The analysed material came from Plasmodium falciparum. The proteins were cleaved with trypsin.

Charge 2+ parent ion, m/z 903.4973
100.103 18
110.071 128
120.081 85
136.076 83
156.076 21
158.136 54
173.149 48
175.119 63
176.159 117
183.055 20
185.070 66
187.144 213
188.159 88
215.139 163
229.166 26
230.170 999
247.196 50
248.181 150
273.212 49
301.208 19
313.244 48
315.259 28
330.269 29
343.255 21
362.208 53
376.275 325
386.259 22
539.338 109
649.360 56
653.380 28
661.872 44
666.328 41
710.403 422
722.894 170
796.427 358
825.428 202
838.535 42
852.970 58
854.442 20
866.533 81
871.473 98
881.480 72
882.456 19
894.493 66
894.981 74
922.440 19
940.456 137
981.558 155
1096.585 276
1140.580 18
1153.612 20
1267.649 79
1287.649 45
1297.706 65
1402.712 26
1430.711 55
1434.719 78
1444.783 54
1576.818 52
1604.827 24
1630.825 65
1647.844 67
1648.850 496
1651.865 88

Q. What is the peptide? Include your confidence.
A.
- TIFFK[+229.1629]DDGNYK[+229.1629] - 0.99

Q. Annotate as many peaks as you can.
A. {"F immonium": 120.081, "Y immonium": 136.076, "a2": 187.144, "b2": 215.139, "whole tag": 230.170, "b3": 362.208, "y1": 376.275, "y2": 539.338, "y7++": 649.360, "y3": 653.380, "y4": 710.403, "y8++": 722.894, "y9++": 796.427, "y5": 825.428, "a5": 838.535, "y10++": 852.970, "b5": 866.533, "p-H2O++": 894.493, "p-NH3++": 894.981, "y6-H2O": 922.440, "y6": 940.456, "b6": 981.558, "b7": 1096.585, "b8": 1153.612, "b9": 1267.649, "y7": 1297.706, "a10": 1402.712, "b10": 1430.711, "y8": 1444.783}

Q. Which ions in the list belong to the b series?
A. b2, b3, b5, b6, b7, b8, b9 and b10.